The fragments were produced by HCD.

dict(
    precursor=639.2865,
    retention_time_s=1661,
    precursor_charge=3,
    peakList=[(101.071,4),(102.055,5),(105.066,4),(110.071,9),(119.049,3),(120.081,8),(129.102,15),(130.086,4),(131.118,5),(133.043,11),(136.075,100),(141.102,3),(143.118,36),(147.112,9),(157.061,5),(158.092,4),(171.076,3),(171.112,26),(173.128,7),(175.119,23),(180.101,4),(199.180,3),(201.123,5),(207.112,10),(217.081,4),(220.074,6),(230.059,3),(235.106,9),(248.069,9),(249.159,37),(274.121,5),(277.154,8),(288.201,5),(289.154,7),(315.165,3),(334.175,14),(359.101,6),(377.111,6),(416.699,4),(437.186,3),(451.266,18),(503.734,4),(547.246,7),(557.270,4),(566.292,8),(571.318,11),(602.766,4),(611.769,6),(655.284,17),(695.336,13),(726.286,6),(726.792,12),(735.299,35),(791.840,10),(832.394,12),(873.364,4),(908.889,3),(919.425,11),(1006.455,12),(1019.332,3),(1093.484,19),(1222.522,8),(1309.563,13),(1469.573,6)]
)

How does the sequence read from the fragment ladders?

Since the precursor at m/z 639.2865 has charge 3+, its neutral mass is 1914.838 Da.

Take water plus a proton (19.018) as the start and read the y series from the C-terminus:
y1 175.119: +156.101 = R
y2 288.201: +113.082 = L/I
y3 451.266: +163.065 = Y
y4 566.292: +115.026 = D
y5 695.336: +129.044 = E
y6 832.394: +137.058 = H
y7 919.425: +87.031 = S
y8 1006.455: +87.030 = S
y9 1093.484: +87.029 = S
y10 1222.522: +129.038 = E
y11 1309.563: +87.041 = S
What remains between the final y ion and the whole peptide (MH+)? 606.28 = an open gap

The b-ion series, read from the N-terminus, with a start of 1.007 (one proton):
b2 171.112: +170.105 = a gap that could be A + V, or G + L/I
b3 334.175: +163.063 = Y

The complement of y 1309.563 lies 273.11 from b 334.175: a gap that could be C(+57.02) + L/I, or S + W

Result: [170.105 Da]Y[273.11 Da]SESSSHEDYLR, incomplete where a mass is shown. Leu and Ile weigh the same, so both are written L.

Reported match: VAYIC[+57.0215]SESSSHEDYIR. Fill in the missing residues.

- VA: calculated 170.106, observed 170.105
- IC[+57.0215]: calculated 273.115, observed 273.11
Peptide mass: 1914.842 Da (calculated).

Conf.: 0.99
Annotation:
y1 175.119
y2 288.201
y3 451.266
y4 566.292
y5 695.336
y6 832.394
y6^2 416.699
y7 919.425
y8 1006.455
y8^2 503.734
y9 1093.484
y9^2 547.246
y10 1222.522
y10^2 611.769
y11 1309.563
y11^2 655.284
y12^2 735.299
y13^2 791.840
y15^2 908.889
b2 171.112
b3 334.175
y1-17 158.092
y10-18^2 602.766
y12-18^2 726.286
y12-17^2 726.792
a2 143.118
internal-AY-28 207.112
internal-SE 217.081
internal-C[+57.0215]S-28 220.074
internal-C[+57.0215]S-18 230.059
internal-AY 235.106
internal-C[+57.0215]S 248.069
internal-YI-28 249.159
internal-IC[+57.0215] 274.121
internal-YI 277.154
internal-C[+57.0215]SE-18 359.101
internal-C[+57.0215]SE 377.111
internal-YIC[+57.0215] 437.186
immonium E 102.055
immonium H 110.071
immonium C(cam) 133.043
immonium Y 136.075